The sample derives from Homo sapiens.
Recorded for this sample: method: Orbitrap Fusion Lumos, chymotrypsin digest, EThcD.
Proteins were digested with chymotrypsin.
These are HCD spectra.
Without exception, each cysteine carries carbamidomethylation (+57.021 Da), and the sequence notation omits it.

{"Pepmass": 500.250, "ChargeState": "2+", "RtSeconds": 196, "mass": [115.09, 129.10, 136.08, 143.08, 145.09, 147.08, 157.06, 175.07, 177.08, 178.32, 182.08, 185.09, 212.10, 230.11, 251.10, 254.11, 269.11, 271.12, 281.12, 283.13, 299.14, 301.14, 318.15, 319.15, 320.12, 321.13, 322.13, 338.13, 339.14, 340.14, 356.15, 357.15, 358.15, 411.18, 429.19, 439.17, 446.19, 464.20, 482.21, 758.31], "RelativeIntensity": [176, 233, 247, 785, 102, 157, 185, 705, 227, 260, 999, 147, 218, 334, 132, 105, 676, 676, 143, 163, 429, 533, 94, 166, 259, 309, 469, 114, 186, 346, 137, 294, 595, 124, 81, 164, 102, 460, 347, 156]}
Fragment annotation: y1 182.08, y7 758.31, imm. Y 136.08
Top candidate: KISCKGSGY
Match probability: 90%
Mods: only the fixed ones
Chemical formula: C42H70N12O14S
Explained intensity: 12%
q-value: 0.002
Protein: Immunoglobulin heavy variable 5-51 (IGHV5-51, A0A0C4DH38)
Observed mass: 998.485 Da
Order not fixed by the main ion series: K1-I2, S3-G8